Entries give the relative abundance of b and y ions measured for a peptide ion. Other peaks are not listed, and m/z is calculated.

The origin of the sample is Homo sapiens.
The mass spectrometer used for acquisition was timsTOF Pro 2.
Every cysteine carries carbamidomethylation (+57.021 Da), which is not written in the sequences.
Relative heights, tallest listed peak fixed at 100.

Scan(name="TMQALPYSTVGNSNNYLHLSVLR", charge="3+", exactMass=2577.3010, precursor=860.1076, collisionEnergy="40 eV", msms=[(233.095,30.64,"b2"),(361.154,61.52,"b3"),(362.727,28.20,"y6^2+"),(432.191,69.14,"b4"),(474.303,53.66,"y4"),(545.275,92.14,"b5"),(587.388,30.15,"y5"),(658.359,48.54,"y11^2+"),(724.446,24.76,"y6"),(743.892,34.06,"y13^2+"),(793.426,34.06,"y14^2+"),(805.391,26.95,"b7"),(837.531,24.02,"y7"),(843.950,37.01,"y15^2+"),(887.466,40.70,"y16^2+"),(892.423,22.30,"b8"),(968.997,29.91,"y17^2+"),(1017.524,100.00,"y18^2+"),(1074.066,27.20,"y19^2+"),(1109.584,53.91,"y20^2+"),(1173.614,40.43,"y21^2+"),(1228.680,17.41,"y10"),(1315.712,22.06,"y11"),(1429.755,13.96,"y12"),(1486.776,32.35,"y13"),(1585.844,17.15,"y14")])

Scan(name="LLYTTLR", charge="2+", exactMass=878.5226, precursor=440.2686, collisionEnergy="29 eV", msms=[(227.175,14.56,"b2"),(389.251,12.08,"y3"),(490.298,37.13,"y4"),(491.286,22.38,"b4"),(653.362,100.00,"y5"),(766.446,19.36,"y6")])

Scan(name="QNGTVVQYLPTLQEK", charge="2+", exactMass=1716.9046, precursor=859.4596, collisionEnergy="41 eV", msms=[(401.178,35.69,"b4"),(404.214,54.10,"y3"),(500.246,61.18,"b5"),(618.346,41.58,"y5"),(715.398,100.00,"y6"),(727.373,28.64,"b7"),(828.483,18.04,"y7"),(890.437,31.76,"b8"),(991.546,22.35,"y8"),(1100.573,29.81,"b10"),(1119.604,28.25,"y9"),(1218.673,26.27,"y10"),(1314.705,8.23,"b12"),(1317.741,38.82,"y11"),(1418.789,24.71,"y12")])

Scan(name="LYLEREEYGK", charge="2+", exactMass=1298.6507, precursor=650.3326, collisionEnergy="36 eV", msms=[(367.198,100.00,"y3"),(625.283,48.95,"y5"),(675.382,61.04,"b5"),(781.384,48.95,"y6"),(804.425,46.31,"b6"),(910.427,51.07,"y7"),(933.468,43.16,"b7"),(1023.511,77.39,"y8"),(1096.531,31.57,"b8"),(1153.552,6.84,"b9"),(1186.574,48.95,"y9")])

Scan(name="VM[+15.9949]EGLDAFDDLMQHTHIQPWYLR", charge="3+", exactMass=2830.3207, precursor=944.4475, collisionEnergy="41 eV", msms=[(247.111,83.50,"b2"),(376.154,22.52,"b3"),(433.175,35.16,"b4"),(546.259,37.35,"b5"),(607.327,65.92,"y9^2+"),(661.286,67.58,"b6"),(675.857,70.90,"y10^2+"),(732.323,75.83,"b7"),(734.398,56.05,"y5"),(860.371,69.78,"b15^2+"),(862.457,60.45,"y6"),(879.392,14.83,"b8"),(919.462,52.73,"y14^2+"),(928.901,77.49,"b16^2+"),(976.975,63.72,"y15^2+"),(985.443,33.52,"b17^2+"),(994.419,20.32,"b9"),(1049.472,86.82,"b18^2+"),(1050.510,64.84,"y16^2+"),(1143.542,57.13,"y18^2+"),(1200.084,50.54,"y19^2+"),(1228.594,100.00,"y20^2+"),(1293.116,64.84,"y21^2+"),(1478.765,35.72,"y11")])

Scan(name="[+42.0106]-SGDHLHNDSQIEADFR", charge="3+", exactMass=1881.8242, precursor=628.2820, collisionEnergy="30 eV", msms=[(322.187,35.74,"y2"),(345.154,28.78,"b6^2+"),(375.693,42.92,"y6^2+"),(402.175,15.43,"b7^2+"),(437.214,41.89,"y3"),(439.157,18.25,"b4"),(459.689,50.39,"b8^2+"),(503.205,22.88,"b9^2+"),(508.251,42.41,"y4"),(552.241,12.60,"b5"),(567.234,100.00,"b10^2+"),(623.776,40.11,"b11^2+"),(637.294,79.93,"y5"),(666.302,43.70,"y11^2+"),(688.297,38.55,"b12^2+"),(689.300,33.67,"b6"),(723.816,24.68,"b13^2+"),(750.378,58.11,"y6"),(781.329,28.27,"b14^2+"),(791.374,18.76,"y13^2+"),(803.343,28.03,"b7"),(878.437,28.78,"y7"),(965.469,29.05,"y8"),(1005.402,29.05,"b9"),(1133.461,37.52,"b10"),(1194.539,15.94,"y10")])

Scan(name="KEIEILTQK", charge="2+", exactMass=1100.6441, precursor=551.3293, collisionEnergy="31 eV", msms=[(258.145,82.23,"b2"),(371.229,100.00,"b3"),(376.219,76.90,"y3"),(489.303,55.62,"y4"),(500.271,52.69,"b4"),(602.387,40.82,"y5"),(613.356,59.18,"b5"),(731.430,27.22,"y6"),(827.487,82.86,"b7"),(844.514,78.71,"y7"),(973.556,89.94,"y8")])

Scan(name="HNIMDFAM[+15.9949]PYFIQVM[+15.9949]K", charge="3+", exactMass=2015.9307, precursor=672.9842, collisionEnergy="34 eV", msms=[(365.193,34.94,"b3"),(393.217,68.80,"y3"),(415.187,88.72,"b7^2+"),(496.234,37.08,"b4"),(521.275,40.87,"y4"),(521.276,59.13,"y8^2+"),(594.793,71.48,"y9^2+"),(611.261,63.43,"b5"),(630.312,100.00,"y10^2+"),(634.359,56.98,"y5"),(758.329,61.28,"b6"),(781.428,37.08,"y6"),(829.366,89.26,"b7"),(944.491,56.45,"y7"),(976.402,52.69,"b8"),(1041.544,49.46,"y8"),(1624.729,45.17,"b13")])

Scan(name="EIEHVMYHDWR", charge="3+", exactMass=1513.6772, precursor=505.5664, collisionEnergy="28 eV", msms=[(307.146,89.31,"y4^2+"),(361.198,38.26,"y2"),(476.225,56.10,"y3"),(503.732,54.59,"y7^2+"),(572.261,100.00,"y8^2+"),(608.304,56.64,"b5"),(613.284,31.13,"y4"),(636.783,86.72,"y9^2+"),(739.344,54.10,"b6"),(776.347,50.00,"y5"),(902.408,46.44,"b7"),(907.388,47.46,"y6"),(1006.456,65.28,"y7"),(1039.467,63.77,"b8")])

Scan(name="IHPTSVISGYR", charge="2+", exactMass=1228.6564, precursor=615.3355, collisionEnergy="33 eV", msms=[(251.150,20.31,"b2"),(482.236,12.37,"y4"),(536.283,8.65,"b5"),(595.320,15.37,"y5"),(694.388,21.56,"y6"),(781.420,13.26,"y7"),(882.468,8.65,"y8"),(892.489,12.90,"b9"),(979.521,100.00,"y9")])

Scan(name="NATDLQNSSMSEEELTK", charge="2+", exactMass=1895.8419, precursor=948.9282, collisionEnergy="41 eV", msms=[(248.160,74.56,"y2"),(402.162,83.45,"b4"),(515.246,68.07,"b5"),(619.330,76.90,"y5"),(643.305,100.00,"b6"),(748.372,64.50,"y6"),(757.348,72.17,"b7"),(835.404,47.34,"y7"),(844.380,47.92,"b8"),(931.412,62.11,"b9"),(966.445,40.82,"y8"),(1053.477,25.44,"y9"),(1140.509,85.21,"y10"),(1254.552,77.54,"y11"),(1278.527,42.60,"b12"),(1610.721,26.64,"y14")])

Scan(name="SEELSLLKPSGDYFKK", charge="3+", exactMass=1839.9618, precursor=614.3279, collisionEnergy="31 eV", msms=[(471.240,100.00,"y8^2+"),(691.888,58.06,"y12^2+"),(748.430,76.76,"y13^2+"),(812.951,45.17,"y14^2+"),(941.473,20.64,"y8")])

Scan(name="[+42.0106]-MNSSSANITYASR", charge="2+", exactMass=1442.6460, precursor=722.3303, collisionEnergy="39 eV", msms=[(288.101,54.98,"b2"),(333.188,56.10,"y3"),(375.133,45.00,"b3"),(462.165,45.56,"b4"),(496.251,44.43,"y4"),(549.197,65.58,"b5"),(597.299,100.00,"y5"),(710.383,29.44,"y6"),(824.426,61.67,"y7"),(847.361,13.89,"b8"),(895.463,86.67,"y8"),(948.409,29.44,"b9"),(982.495,24.44,"y9"),(1069.527,33.33,"y10"),(1156.559,80.57,"y11")])